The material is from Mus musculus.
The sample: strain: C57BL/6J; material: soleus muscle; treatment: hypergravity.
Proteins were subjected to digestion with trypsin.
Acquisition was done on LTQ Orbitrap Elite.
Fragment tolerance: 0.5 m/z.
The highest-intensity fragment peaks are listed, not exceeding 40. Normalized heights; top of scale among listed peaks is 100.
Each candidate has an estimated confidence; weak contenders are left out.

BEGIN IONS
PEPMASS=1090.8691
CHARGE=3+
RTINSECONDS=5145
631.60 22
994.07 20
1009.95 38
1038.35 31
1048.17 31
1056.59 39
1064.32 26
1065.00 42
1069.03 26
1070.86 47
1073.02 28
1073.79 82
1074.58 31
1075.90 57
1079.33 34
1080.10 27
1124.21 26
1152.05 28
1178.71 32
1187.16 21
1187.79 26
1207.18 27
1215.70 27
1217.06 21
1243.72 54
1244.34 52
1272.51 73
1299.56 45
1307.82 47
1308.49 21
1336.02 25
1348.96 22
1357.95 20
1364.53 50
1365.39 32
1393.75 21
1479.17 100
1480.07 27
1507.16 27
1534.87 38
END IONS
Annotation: no ion series assigned
Putative peptide: unknown